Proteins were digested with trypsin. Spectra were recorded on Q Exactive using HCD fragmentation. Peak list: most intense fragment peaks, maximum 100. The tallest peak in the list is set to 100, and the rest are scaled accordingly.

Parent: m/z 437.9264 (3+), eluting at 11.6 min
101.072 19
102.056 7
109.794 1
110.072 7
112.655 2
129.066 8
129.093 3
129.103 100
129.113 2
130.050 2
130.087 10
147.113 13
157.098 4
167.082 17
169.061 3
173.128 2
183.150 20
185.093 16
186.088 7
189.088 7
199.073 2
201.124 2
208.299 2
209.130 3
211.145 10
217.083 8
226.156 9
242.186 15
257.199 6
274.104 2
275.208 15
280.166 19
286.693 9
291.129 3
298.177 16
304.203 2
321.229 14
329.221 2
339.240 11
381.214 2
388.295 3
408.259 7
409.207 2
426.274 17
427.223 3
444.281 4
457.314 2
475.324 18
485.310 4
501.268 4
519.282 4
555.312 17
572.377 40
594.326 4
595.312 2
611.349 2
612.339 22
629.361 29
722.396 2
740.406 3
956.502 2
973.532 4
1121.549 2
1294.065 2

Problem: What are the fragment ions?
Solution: 147.113: y1, 275.208: y2, 388.295: y3, 475.324: y4, 572.377: y5, 286.693: y5++, 973.532: y9, 226.156: b2, 339.240: b3, 426.274: b4, 555.312: b5, 612.339: b6, 519.282: b10++, 129.103: y1-H2O, 130.087: y1-NH3, 257.199: y2-H2O, 457.314: y4-H2O, 956.502: y9-NH3, 209.130: b2-NH3, 321.229: b3-H2O, 408.259: b4-H2O, 594.326: b6-H2O, 595.312: b6-NH3, 274.104: internal SEG, 280.166: internal PLS-H2O, 298.177: internal PLS, 329.221: internal SLK, 101.072: imm. Q, 102.056: imm. E

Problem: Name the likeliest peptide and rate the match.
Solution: KPLSEGQPSLKK
Certainty: 0.99

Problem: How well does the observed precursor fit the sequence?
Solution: A theoretical m/z of 437.9259 puts the error at +1.2 ppm.

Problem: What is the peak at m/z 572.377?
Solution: m/z 572.377 is y5: the last 5 residues (PSLKK), charge 1+.

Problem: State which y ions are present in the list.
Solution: y1, y2, y3, y4, y5 and y9.